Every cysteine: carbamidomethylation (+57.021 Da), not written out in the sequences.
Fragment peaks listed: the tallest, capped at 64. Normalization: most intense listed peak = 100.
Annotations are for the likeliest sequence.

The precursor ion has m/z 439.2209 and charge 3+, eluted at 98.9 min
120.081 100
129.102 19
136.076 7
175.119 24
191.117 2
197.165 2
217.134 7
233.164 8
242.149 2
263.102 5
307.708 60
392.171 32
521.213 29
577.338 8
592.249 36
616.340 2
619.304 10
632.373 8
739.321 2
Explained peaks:
m/z 175.119: y1
m/z 392.171: y3
m/z 521.213: y4
m/z 592.249: y5
m/z 739.321: y6
m/z 577.338: b5
m/z 120.081: immonium F
m/z 136.076: immonium Y
Rank 1: AKYTLFAEGCR
Confidence in the match: 99%
Next best: -
PTMs: only the fixed ones
Molecular formula: C58H90N16O17S
Calculated monoisotopic mass: 1314.6391 Da
Precursor mass error: +1.4 ppm
Intensity explained: 66%
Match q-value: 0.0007
Protein's organism: Pseudomonas putida
Precursor neutral mass: 1314.641 Da
Residues whose order the peaks leave open: A1-L5, G9-C10

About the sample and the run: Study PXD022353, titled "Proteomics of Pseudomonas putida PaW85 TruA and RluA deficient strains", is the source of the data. In terms of species, the sample is from Pseudomonas putida KT2440. The sample: strain: PaW85 (KT2440 isogenic); material: whole cells; genotype: wild type; medium: M9 glucose + casamino acids; time: mid-log phase. Enzymatic digestion was performed using trypsin. These spectra were measured on LTQ Orbitrap XL.